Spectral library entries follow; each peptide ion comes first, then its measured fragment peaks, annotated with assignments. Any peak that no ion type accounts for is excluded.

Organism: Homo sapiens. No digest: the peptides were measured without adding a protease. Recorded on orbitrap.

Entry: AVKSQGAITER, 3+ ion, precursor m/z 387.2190
143.118  67 a2
158.093  16 y1-NH3
171.113  67 b2
175.119  80 y1
203.103  7 int(TE-CO)
213.088  7 int(TE-H2O)
231.098  9 int(TE)
242.151  17 int(GAI)
257.124  6 int(QGA)
273.121  5 int(SQG)
286.152  3 y2-H2O
287.135  7 y2-NH3
304.162  15 y2
344.158  11 int(SQGA)
369.216  17 b4-NH3
378.705  5 y7-H2O^2
401.216  10 int(KSQG)
405.210  100 y3
500.284  4 y4-H2O
501.269  4 y4-NH3
518.295  59 y4
553.312  3 b6-H2O
554.296  4 b6-NH3
571.322  16 b6
589.333  12 y5
642.358  6 b7
646.354  27 y6
757.388  8 y7-NH3
774.415  11 y7
843.435  4 y8-H2O
844.426  6 y8-NH3
861.444  57 y8
972.516  8 y9-NH3
989.538  18 y9
Match confidence: secure, 99%

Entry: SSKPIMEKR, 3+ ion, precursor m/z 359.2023
147.077  11 a2
175.072  4 b2
175.120  34 y1
183.150  27 int(PI-CO)
198.124  3 int(SK-H2O)
211.145  7 int(PI)
216.135  8 int(SK)
226.156  2 int(KP)
240.135  7 int(EK-H2O)
258.146  2 int(EK)
261.091  1 int(ME)
282.153  3 y4^2
285.157  2 b3-H2O
286.188  4 y2-NH3
303.166  2 b3
303.215  25 y2
339.239  2 int(KPI)
382.209  4 b4-H2O
400.220  3 b4
414.246  4 y3-H2O
415.232  3 y3-NH3
432.258  30 y3
442.757  1 y7-NH3^2
471.229  1 int(PIME)
485.309  13 a5
495.295  3 b5-H2O
513.304  5 b5
545.286  2 y4-H2O
546.271  4 y4-NH3
563.298  60 y4
658.372  1 y5-H2O
676.383  30 y5
755.425  2 y6-H2O
756.406  4 y6-NH3
773.436  100 y6
901.528  7 y7
Match confidence: secure, 99%